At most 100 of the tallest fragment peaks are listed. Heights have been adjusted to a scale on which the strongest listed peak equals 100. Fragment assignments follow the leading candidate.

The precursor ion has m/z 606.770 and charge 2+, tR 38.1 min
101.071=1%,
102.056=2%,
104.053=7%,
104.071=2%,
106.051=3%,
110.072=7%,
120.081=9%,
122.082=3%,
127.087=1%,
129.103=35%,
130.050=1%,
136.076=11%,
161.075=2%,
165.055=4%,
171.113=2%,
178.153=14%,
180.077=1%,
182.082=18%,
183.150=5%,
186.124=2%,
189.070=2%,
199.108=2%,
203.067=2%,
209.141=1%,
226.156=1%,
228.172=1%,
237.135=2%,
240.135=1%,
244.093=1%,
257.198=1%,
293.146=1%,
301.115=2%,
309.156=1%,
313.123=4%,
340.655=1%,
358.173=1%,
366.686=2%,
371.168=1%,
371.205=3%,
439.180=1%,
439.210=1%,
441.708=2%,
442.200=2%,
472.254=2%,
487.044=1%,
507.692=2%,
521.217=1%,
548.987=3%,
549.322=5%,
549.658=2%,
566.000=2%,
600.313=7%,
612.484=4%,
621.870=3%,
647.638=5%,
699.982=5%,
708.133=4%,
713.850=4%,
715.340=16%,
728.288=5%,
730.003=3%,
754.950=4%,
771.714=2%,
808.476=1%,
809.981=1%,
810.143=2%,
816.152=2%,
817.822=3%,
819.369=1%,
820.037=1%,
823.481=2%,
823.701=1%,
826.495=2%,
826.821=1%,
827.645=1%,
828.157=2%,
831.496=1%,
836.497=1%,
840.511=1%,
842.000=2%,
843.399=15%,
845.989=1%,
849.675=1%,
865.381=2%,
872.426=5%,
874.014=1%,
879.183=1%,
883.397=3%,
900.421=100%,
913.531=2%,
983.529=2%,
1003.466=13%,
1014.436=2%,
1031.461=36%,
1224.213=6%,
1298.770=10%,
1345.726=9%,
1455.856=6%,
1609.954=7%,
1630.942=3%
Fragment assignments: 182.082 y1 | 313.123 y2 | 371.205 b3 | 472.254 b4 | 600.313 b5 | 715.340 b6 | 358.173 b6++ | 843.399 b7 | 900.421 b8 | 1031.461 b9 | 883.397 b8-NH3 | 441.708 b8-H2O++ | 442.200 b8-NH3++ | 1014.436 b9-NH3 | 872.426 a8 | 1003.466 a9 | 161.075 int(GM-CO) | 189.070 int(GM) | 244.093 int(QD) | 301.115 int(DQG) | 101.071 imm. Q | 104.053 imm. M | 136.076 imm. Y
Interpretation: RVDTQDQGMY 99%
Share of listed intensity explained: 50%; Bond coverage: 7 of 9; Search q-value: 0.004; Protein match: Brefeldin A-inhibited guanine nucleotide-exchange protein 1 (ARFGEF1, Q9Y6D6); Location: 1662-1671; Neutral mass: 1211.525 Da

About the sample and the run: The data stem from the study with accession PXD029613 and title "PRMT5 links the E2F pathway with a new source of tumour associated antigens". Organism(s): Homo sapiens. Sample details: strain: HCT116; material: colon cancer cells. Protease digestion: not performed. Data acquired on Orbitrap Fusion Lumos.